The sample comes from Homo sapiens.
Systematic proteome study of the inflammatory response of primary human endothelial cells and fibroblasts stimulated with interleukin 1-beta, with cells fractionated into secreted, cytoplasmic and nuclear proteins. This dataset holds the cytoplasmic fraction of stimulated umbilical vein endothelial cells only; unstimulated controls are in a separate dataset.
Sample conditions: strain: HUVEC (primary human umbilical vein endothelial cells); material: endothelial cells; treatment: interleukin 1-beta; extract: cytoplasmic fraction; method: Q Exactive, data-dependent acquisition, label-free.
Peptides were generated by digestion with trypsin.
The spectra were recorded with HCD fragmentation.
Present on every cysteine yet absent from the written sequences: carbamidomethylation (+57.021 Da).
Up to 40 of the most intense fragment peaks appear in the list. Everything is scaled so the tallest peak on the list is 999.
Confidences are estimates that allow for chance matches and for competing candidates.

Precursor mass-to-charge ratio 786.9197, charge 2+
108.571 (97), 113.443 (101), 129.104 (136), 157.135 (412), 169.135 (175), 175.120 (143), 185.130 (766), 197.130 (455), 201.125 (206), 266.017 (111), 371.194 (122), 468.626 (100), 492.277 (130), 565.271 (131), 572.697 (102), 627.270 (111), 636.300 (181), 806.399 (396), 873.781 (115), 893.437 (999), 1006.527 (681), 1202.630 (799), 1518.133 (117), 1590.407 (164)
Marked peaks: 175.120: y1+ +R; 636.300: y5+; 806.399: y7+ +GL; 893.437: y8+ +S; 1006.527: y9+ +L; 1202.630: y11+ +PV; 185.130: b2+ +LA; 371.194: b4+ +AD; 157.135: a2+; 169.135: internal PV-CO; 197.130: internal PV; 201.125: internal LS
Candidates:
1) LAADPVLSGLAQMMR (99%)
Mods: none; Monoisotopic mass: 1571.8164 Da; Mass error: +5.4 ppm; From protein: Activin receptor type-1-like (ACVRL1, P37023); Position in protein: 455-469